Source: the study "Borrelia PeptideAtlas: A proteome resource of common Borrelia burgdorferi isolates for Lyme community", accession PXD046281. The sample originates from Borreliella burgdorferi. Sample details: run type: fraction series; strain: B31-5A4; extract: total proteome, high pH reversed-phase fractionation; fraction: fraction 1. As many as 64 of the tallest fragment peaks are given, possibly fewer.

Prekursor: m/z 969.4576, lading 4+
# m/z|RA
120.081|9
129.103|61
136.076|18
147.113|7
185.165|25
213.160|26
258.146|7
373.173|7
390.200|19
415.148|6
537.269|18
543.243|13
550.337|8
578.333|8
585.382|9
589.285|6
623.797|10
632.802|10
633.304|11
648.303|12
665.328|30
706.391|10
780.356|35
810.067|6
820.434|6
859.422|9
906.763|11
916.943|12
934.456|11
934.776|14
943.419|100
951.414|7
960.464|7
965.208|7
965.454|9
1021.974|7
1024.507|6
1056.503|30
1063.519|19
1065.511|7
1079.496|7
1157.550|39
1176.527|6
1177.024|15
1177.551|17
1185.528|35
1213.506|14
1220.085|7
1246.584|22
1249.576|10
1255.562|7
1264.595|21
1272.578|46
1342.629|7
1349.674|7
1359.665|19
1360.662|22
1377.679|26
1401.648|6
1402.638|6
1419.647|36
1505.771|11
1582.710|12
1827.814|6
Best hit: VLLDHQNNENSIKPDDSKSGTYFDTIYN(deam)QFNEK 0.98
Monoisotopic mass: 3873.7970 Da | Explained intensity: 88% | Bonds covered: 24 of 32 | Stretches of unproven order: V1-L2, L3-H5, N8-E9, P14-D15, S19-T21, N31-E32
Peak annotations: 943.419 = y7+, 129.103 = y1-H2O+, 1272.578 = y10+, 1157.550 = y9+, 1419.647 = y11+, 780.356 = y6+, 1185.528 = y20++, 665.328 = y5+, 1056.503 = y8+, 213.160 = b2+, 1377.679 = b12+, 185.165 = a2+, 1360.662 = b12-NH3+, 1246.584 = b11-H2O+, 1264.595 = b11+, 1063.519 = b9+, 390.200 = y3+, 537.269 = y4+, 136.076 = imm Y, 1177.024 = y20-NH3++, 543.243 = PDDSK internal, 916.943 = b16++, 1582.710 = y12+, 648.303 = y5-NH3+, 1505.771 = b13+, 906.763 = b24+++, 633.304 = b11++ 13C, 632.802 = b11++, 1249.576 = y21++, 706.391 = b6+, 623.797 = b11-H2O++, 965.454 = p-NH3++++ 13C, 120.081 = imm F, 550.337 = a5+, 578.333 = b5+, 965.208 = p-NH3++++, 1220.085 = b22-NH3++, 960.464 = b17++, 1255.562 = y10-NH3+, 258.146 = y2-H2O+, 373.173 = y3-NH3+, 147.113 = y1+, 1349.674 = a12+, 1021.974 = y17++, 1079.496 = y18++, 820.434 = b7+, 1402.638 = y11-H2O+ 13C, 1401.648 = y11-H2O+, 415.148 = PDDS internal, 1024.507 = b18++, 1827.814 = y15+, 1176.527 = y20-H2O++, 589.285 = b10++